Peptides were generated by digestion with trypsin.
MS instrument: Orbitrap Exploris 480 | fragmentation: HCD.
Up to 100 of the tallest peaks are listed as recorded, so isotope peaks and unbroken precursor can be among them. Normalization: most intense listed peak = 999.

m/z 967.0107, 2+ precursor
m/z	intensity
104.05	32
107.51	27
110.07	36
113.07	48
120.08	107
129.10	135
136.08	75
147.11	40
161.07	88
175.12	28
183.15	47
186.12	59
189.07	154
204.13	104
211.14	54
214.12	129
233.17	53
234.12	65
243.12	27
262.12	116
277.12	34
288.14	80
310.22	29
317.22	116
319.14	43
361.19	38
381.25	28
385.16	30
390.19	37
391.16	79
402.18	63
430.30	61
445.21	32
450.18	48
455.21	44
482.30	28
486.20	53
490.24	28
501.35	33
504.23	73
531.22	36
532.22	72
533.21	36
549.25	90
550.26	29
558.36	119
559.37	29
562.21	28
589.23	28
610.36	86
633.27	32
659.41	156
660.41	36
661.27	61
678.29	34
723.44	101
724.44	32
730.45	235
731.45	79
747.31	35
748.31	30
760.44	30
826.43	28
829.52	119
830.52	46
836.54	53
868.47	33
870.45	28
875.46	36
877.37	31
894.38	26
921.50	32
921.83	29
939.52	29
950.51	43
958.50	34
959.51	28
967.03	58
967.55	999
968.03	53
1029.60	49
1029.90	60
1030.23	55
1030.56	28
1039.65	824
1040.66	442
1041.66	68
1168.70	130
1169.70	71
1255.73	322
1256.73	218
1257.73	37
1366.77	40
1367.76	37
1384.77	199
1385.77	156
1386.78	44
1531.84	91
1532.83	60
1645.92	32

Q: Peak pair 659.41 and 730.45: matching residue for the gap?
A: Here the gap is 71.04, a match for alanine (A) with its residue mass of 71.04.

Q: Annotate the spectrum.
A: 147.11 [y1] | 204.13 [y2] | 317.22 [y3] | 430.30 [y4] | 501.35 [y5] | 558.36 [y6] | 659.41 [y7] | 730.45 [y8] | 829.52 [y9] | 1039.65 [y11] | 1168.70 [y12] | 1255.73 [y13] | 1384.77 [y14] | 1531.84 [y15] | 189.07 [b2] | 288.14 [b3] | 402.18 [b4] | 549.25 [b5] | 678.29 [b6] | 129.10 [y1-H2O] | 186.12 [y2-H2O] | 1366.77 [y14-H2O] | 385.16 [b4-NH3] | 532.22 [b5-NH3] | 661.27 [b6-NH3] | 747.31 [b7-H2O] | 161.07 [a2] | 958.50 [p-NH3(2+)] | 183.15 [int. PI-CO] | 211.14 [int. PI] | 214.12 [int. VN] | 234.12 [int. NF-CO] | 262.12 [int. NF] | 277.12 [int. FE] | 361.19 [int. VNF] | 381.25 [int. PIVA] | 391.16 [int. NFE] | 482.30 [int. PIVAT] | 104.05 [imm(M)] | 120.08 [imm(F)] | 559.37 [y6+i] | 660.41 [y7+i] | 731.45 [y8+i] | 748.31 [b7-H2O+i] | 830.52 [y9+i] | 1040.66 [y11+i] | 1041.66 [y11+2i] | 1169.70 [y12+i] | 1256.73 [y13+i] | 1257.73 [y13+2i] | 1367.76 [y14-H2O+i] | 1385.77 [y14+i] | 1386.78 [y14+2i]

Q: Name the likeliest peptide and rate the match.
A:
#1 GMVNFESEPIVATGAILGK | almost certain, 99%